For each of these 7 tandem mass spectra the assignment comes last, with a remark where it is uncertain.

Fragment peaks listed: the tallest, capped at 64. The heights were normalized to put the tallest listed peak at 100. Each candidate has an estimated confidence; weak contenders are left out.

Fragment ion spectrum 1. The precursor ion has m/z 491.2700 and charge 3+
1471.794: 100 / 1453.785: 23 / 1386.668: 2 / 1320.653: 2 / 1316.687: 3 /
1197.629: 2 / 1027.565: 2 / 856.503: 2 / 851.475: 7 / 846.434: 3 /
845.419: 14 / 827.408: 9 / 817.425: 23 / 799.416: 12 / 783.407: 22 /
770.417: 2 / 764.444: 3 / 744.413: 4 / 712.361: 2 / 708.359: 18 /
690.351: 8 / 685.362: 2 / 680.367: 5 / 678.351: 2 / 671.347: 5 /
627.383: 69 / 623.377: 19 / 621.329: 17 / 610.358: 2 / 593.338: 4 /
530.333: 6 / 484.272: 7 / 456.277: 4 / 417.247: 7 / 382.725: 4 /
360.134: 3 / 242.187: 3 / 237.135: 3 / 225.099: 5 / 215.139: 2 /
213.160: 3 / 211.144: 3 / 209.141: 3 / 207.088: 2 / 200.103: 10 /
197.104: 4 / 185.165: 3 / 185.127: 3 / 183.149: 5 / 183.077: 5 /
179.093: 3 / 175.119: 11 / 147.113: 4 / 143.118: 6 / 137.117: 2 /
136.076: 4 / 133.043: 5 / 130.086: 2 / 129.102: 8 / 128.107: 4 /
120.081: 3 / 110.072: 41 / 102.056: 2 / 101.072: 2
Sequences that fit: {"RMPVHSHPIIER": "99%"}
Chemical formula: C64H106N22O16S
Organism: Gallus gallus
Assigned peaks: {"175.119": "y1+", "417.247": "y3+", "530.333": "y4+", "627.383": "y5+", "764.444": "y6+", "382.725": "y6++", "851.475": "y7+", "484.272": "b4+", "621.329": "b5+", "708.359": "b6+", "845.419": "b7+", "610.358": "y5-NH3+", "690.351": "b6-H2O+", "827.408": "b7-H2O+", "456.277": "a4+", "593.338": "a5+", "680.367": "a6+", "817.425": "a7+", "1471.794": "parent+", "102.056": "imm. E", "110.072": "imm. H"}

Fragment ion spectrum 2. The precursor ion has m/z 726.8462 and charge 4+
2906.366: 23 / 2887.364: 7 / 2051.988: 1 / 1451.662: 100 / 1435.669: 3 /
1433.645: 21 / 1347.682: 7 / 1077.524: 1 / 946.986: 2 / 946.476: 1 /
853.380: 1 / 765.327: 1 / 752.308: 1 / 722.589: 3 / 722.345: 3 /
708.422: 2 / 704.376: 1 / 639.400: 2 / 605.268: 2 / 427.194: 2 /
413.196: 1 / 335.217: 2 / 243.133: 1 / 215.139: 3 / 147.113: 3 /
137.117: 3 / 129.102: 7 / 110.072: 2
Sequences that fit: {"AREEETHC(cam)SNTSTPVKSDKELQTEK": "60%"}
Assigned peaks: {"147.113": "y1+", "1077.524": "y9+", "946.476": "y17++", "2051.988": "y18+", "853.380": "b7+", "427.194": "b7++", "752.308": "b13++", "129.102": "y1-H2O+", "722.345": "parent-H2O++++", "722.589": "parent-NH3++++", "110.072": "imm. H", "946.986": "y17++ isotope"}

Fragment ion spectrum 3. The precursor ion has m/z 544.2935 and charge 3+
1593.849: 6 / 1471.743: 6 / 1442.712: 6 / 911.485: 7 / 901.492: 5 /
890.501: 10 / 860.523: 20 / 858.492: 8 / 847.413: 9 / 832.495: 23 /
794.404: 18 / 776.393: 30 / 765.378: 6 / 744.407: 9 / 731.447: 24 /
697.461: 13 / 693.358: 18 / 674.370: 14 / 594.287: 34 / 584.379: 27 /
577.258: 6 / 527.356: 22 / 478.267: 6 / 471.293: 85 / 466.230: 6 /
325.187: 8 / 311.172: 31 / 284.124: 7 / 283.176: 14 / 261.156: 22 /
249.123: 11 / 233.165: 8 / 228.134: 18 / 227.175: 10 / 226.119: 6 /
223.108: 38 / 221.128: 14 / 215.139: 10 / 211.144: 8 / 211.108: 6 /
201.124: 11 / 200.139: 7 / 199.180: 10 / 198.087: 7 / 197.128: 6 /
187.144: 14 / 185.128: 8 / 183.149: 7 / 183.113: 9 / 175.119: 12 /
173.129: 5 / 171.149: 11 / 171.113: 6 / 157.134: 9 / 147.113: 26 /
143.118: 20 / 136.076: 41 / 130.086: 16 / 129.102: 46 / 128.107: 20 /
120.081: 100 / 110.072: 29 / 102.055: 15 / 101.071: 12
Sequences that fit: unassigned

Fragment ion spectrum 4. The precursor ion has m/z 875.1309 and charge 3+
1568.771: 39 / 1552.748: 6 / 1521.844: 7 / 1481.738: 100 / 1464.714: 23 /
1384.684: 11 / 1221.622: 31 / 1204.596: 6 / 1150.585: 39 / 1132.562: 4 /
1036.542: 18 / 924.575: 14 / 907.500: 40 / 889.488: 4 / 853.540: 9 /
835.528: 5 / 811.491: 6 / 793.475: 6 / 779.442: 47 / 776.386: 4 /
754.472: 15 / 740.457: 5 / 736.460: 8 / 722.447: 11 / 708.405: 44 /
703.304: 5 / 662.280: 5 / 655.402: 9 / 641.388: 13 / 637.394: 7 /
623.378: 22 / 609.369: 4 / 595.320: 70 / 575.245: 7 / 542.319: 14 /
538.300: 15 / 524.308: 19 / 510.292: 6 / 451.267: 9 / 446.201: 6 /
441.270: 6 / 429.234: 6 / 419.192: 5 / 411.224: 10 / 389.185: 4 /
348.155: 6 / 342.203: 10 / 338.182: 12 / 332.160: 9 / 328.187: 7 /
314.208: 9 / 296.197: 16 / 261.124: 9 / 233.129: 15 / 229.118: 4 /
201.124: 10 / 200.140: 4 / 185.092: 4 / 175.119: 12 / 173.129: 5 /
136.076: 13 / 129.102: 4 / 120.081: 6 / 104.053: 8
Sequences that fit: {"LSILDLVVAMSPYANEQALGSLYR": "98%"}
Chemical formula: C118H191N29O36S
Organism: Gallus gallus
Assigned peaks: {"175.119": "y1+", "338.182": "y2+", "451.267": "y3+", "538.300": "y4+", "595.320": "y5+", "708.405": "y6+", "779.442": "y7+", "907.500": "y8+", "1036.542": "y9+", "1150.585": "y10+", "1221.622": "y11+", "1384.684": "y12+", "1481.738": "y13+", "1568.771": "y14+", "201.124": "b2+", "314.208": "b3+", "542.319": "b5+", "655.402": "b6+", "754.472": "b7+", "853.540": "b8+", "924.575": "b9+", "889.488": "y8-H2O+", "1204.596": "y11-NH3+", "1464.714": "y13-NH3+", "296.197": "b3-H2O+", "524.308": "b5-H2O+", "637.394": "b6-H2O+", "736.460": "b7-H2O+", "835.528": "b8-H2O+", "173.129": "a2+", "185.092": "int(SP)", "229.118": "int(LD)", "233.129": "int(PY-CO)", "261.124": "int(PY)", "328.187": "int(DLV)", "332.160": "int(PYA)", "342.203": "int(ILD)", "348.155": "int(SPY)", "389.185": "int(VAMS)", "419.192": "int(SPYA)", "429.234": "int(SILD)", "441.270": "int(LDLV)", "446.201": "int(PYAN)", "575.245": "int(PYANE)", "703.304": "int(PYANEQ)", "104.053": "imm. M", "136.076": "imm. Y"}

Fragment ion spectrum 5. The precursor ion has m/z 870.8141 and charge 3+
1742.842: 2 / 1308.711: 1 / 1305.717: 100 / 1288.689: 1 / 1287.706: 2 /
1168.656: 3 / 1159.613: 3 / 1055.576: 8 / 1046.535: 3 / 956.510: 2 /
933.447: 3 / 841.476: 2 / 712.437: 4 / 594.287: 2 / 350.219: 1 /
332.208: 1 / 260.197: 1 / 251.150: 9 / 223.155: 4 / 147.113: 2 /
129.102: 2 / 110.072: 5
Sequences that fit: unknown

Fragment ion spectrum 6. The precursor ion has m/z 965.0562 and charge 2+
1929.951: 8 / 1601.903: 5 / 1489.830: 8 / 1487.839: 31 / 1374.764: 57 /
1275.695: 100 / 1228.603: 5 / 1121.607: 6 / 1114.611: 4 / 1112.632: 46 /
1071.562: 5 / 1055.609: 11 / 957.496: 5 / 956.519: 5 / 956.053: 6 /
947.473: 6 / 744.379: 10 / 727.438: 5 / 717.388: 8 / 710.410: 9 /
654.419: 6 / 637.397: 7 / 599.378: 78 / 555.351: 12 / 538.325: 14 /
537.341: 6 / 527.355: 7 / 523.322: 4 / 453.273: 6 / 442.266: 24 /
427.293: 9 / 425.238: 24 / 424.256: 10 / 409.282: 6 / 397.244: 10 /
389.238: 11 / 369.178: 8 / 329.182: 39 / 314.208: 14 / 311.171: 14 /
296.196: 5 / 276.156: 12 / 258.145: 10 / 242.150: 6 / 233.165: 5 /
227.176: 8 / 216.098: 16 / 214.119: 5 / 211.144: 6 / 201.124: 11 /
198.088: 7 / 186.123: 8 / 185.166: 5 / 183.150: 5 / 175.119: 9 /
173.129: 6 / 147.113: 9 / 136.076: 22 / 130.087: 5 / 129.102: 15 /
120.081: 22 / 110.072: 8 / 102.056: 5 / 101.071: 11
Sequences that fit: {"QSLLLVYGNTLQPIIEK": "99%"}
Chemical formula: C89H149N21O26
Assigned peaks: {"147.113": "y1+", "276.156": "y2+", "389.238": "y3+", "599.378": "y5+", "727.438": "y6+", "1055.609": "y9+", "1112.632": "y10+", "1275.695": "y11+", "1374.764": "y12+", "1487.839": "y13+", "216.098": "b2+", "329.182": "b3+", "442.266": "b4+", "555.351": "b5+", "654.419": "b6+", "129.102": "y1-H2O+", "130.087": "y1-NH3+", "258.145": "y2-H2O+", "710.410": "y6-NH3+", "198.088": "b2-H2O+", "311.171": "b3-H2O+", "424.256": "b4-H2O+", "425.238": "b4-NH3+", "537.341": "b5-H2O+", "538.325": "b5-NH3+", "637.397": "b6-NH3+", "101.071": "a1+", "527.355": "a5+", "956.053": "parent-H2O++", "173.129": "int(SL-CO)", "183.150": "int(PI-CO)", "201.124": "int(SL)", "211.144": "int(PI)", "227.176": "int(LL)", "242.150": "int(LQ)", "296.196": "int(SLL-H2O)", "314.208": "int(SLL)", "427.293": "int(SLLL)", "453.273": "int(PIIE)", "102.056": "imm. E", "136.076": "imm. Y"}

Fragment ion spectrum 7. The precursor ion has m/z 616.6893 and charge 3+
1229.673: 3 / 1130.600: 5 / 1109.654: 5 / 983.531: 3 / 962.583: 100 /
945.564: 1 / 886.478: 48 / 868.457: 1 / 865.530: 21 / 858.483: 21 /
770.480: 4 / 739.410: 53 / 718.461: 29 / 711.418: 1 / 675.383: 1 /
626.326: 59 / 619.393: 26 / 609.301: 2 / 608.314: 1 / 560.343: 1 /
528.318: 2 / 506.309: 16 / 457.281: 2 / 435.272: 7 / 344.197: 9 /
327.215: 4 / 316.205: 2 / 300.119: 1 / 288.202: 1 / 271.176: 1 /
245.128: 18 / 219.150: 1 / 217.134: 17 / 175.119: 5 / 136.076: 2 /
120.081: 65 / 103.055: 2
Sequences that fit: {"RAVPSDLFPFVLAFLR": "99%"}
Chemical formula: C90H138N22O20
Organism: Gallus gallus
Assigned peaks: {"175.119": "y1+", "288.202": "y2+", "435.272": "y3+", "506.309": "y4+", "619.393": "y5+", "718.461": "y6+", "865.530": "y7+", "962.583": "y8+", "1109.654": "y9+", "327.215": "b3+", "626.326": "b6+", "739.410": "b7+", "886.478": "b8+", "983.531": "b9+", "1130.600": "b10+", "1229.673": "b11+", "271.176": "y2-NH3+", "945.564": "y8-NH3+", "608.314": "b6-H2O+", "609.301": "b6-NH3+", "711.418": "a7+", "858.483": "a8+", "217.134": "int(FP-CO)", "245.128": "int(FP)", "300.119": "int(PSD)", "344.197": "int(PFV)", "457.281": "int(PFVL)", "528.318": "int(PFVLA)", "675.383": "int(PFVLAF)", "120.081": "imm. F"}

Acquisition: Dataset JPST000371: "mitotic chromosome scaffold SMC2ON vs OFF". Sampled organism(s): Gallus gallus. Mitotic chromosome scaffolds isolated from SILAC-labelled cells with SMC2 on or off, mixed, digested and analysed by LC-MS/MS with HCD on an LTQ Orbitrap Velos. Proteolytic enzyme: trypsin. Instrument of acquisition: LTQ Orbitrap Velos.